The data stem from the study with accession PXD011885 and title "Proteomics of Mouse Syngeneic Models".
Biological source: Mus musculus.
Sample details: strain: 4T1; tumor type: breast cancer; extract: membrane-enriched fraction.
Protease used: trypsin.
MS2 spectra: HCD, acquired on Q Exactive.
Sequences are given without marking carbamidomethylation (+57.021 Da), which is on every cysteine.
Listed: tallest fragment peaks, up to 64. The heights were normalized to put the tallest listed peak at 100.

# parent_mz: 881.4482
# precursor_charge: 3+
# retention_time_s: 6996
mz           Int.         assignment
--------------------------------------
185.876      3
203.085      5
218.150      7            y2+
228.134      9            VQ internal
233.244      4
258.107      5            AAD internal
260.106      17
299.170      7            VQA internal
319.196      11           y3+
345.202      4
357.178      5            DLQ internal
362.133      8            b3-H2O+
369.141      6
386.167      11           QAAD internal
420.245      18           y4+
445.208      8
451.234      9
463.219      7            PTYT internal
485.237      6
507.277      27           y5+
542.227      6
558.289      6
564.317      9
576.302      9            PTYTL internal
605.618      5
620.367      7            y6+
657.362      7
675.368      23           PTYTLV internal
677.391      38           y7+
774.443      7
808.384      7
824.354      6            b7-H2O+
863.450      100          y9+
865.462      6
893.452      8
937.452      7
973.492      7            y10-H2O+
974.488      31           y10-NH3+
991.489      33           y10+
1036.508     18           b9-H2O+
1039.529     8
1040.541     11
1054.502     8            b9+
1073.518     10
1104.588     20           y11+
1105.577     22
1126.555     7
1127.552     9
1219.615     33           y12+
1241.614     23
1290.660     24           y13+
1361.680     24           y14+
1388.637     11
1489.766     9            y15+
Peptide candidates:
1) ESYPTYTLVVQAADLQGEGLSTTAK	very strong
Molecular formula: C116H184N28O42; Precursor error: +4.0 ppm; Intensity explained: 69%; Bonds covered: 14 of 24; Protein match: Cadherin-1 (Cdh1, P09803); Organism: Mus musculus; Measured neutral mass: 2641.323 Da; Order not shown by the fragments: E1-V9, G17-E18, A24-K25